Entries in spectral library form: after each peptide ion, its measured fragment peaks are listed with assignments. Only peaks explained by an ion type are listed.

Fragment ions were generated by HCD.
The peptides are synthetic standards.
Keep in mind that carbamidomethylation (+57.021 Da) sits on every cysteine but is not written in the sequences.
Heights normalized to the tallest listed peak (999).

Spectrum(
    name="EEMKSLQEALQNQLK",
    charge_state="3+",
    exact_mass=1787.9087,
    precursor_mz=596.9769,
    x=[630.357, 743.441, 814.478, 502.298, 700.333, 943.520, 479.221, 765.920, 957.435, 613.330, 1028.471, 828.392, 372.224, 414.700, 241.082, 147.113, 514.739, 129.102, 1046.482, 488.226, 259.092, 523.744, 700.398, 587.250, 500.217, 258.108, 231.097, 260.197, 527.288, 372.122, 315.682, 242.150, 407.743, 726.414, 388.255, 457.276, 350.671, 797.456, 975.447, 925.509, 484.252, 846.404, 157.134, 1141.552, 130.086, 260.143, 243.108, 536.292, 485.273, 363.711, 201.123, 329.181, 472.264, 458.226, 185.129, 765.365, 756.361, 356.193, 830.446, 201.087, 691.892, 1159.567],
    intensity=[999, 835, 443, 425, 350, 346, 320, 281, 277, 235, 221, 214, 192, 149, 147, 144, 142, 129, 129, 102, 97, 96, 95, 92, 89, 89, 88, 86, 80, 75, 75, 61, 59, 58, 51, 49, 42, 42, 42, 41, 41, 40, 38, 37, 37, 36, 35, 35, 34, 33, 33, 32, 31, 31, 30, 30, 30, 29, 28, 25, 24, 24],
    annotation=["y5", "y6", "y7", "y4", "b6-H2O", "y8", "b8-H2O++", "y13++", "b8-H2O", "y5-NH3", "b9-H2O", "b7-H2O", "y6++", "b7-H2O++", "b2-H2O", "y1", "b9-H2O++", "y1-H2O", "b9", "b8++", "b2", "b9++", "y12++", "b5-H2O", "b4-H2O", "int QE", "a2", "y2", "y9-H2O++", "b3-H2O", "y5++", "int LQ", "y7++", "y6-NH3", "y3", "int KSLQ", "b6-H2O++", "y7-NH3", "b8", "y8-H2O", "int LQNQ", "b7", "int AL-CO", "b10-H2O", "y1-NH3", "int MK", "int QN", "y9++", "y4-NH3", "y6-NH3++", "int SL", "int SLQ", "y8++", "int SLQE", "int AL", "b13++", "b13-H2O++", "int LQN", "y14++", "int EA", "y12-NH3++", "b10"]
)
Estimated confidence: 0.99

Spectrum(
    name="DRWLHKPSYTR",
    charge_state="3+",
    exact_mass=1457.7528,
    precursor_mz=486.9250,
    x=[623.314, 418.730, 708.357, 312.161, 571.299, 110.071, 526.262, 680.363, 836.453, 543.306, 175.119, 266.161, 136.076, 606.292, 751.410, 439.233, 593.330, 605.308, 376.208, 458.211, 272.134, 255.109, 354.681, 481.254, 159.092, 185.092, 367.696, 467.260, 441.185, 158.092, 480.920, 410.219, 691.338, 448.581, 409.725, 422.205, 819.425, 157.097, 251.149, 112.087, 259.141, 456.271, 449.203, 437.230],
    intensity=[999, 418, 289, 184, 175, 170, 146, 118, 95, 81, 75, 66, 62, 51, 47, 46, 44, 43, 42, 39, 38, 36, 33, 32, 24, 23, 22, 22, 22, 21, 18, 17, 17, 17, 15, 15, 14, 13, 13, 12, 12, 11, 11, 10],
    annotation=["y5", "b6++", "b5", "y5++", "b4", "Imm-H", "y4", "a5", "b6", "a4", "y1", "int HK", "Imm-Y", "y5-NH3", "y6", "y3", "int RWLH", "y5-H2O", "y6++", "b3", "b2", "b2-NH3", "b5++", "parent-NH3+++", "Imm-W", "int PS", "y6-NH3++", "b7++", "b3-NH3", "y1-NH3", "parent-H2O+++", "b6-NH3++", "b5-NH3", "y10+++", "b6-H2O++", "y3-NH3", "b6-NH3", "int PS-CO", "int LH", "Imm-R-NH3", "y2-NH3", "int RWL", "int PSYT", "int WLH"]
)
Estimated confidence: 0.99

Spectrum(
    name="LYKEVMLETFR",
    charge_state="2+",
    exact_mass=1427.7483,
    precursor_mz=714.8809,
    x=[576.807, 1024.513, 796.402, 895.469, 1152.607, 534.292, 658.339, 249.160, 665.364, 633.362, 552.277, 292.165, 277.155, 136.076, 423.234, 405.247, 568.297, 175.120, 516.279, 764.393, 1006.515, 605.366, 877.477, 322.188, 357.214, 120.080, 421.209, 1107.586, 1315.679, 506.296, 488.250, 615.344, 567.802],
    intensity=[999, 733, 513, 488, 289, 285, 284, 256, 198, 151, 142, 102, 97, 85, 83, 68, 57, 55, 55, 54, 49, 41, 40, 30, 30, 28, 28, 25, 23, 19, 16, 16, 13],
    annotation=["y9++", "y8", "y6", "y7", "y9", "b4", "y10++", "a2", "y5", "b5", "y4", "int YK", "b2", "Imm-Y", "y3", "b3", "y9-NH3++", "y1", "b4-H2O", "b6", "b8", "a5", "b7", "y2", "int KEV", "Imm-F", "int YKE", "b9", "y10", "a4", "int KEVM", "b5-H2O", "y9-H2O++"]
)
Estimated confidence: 0.99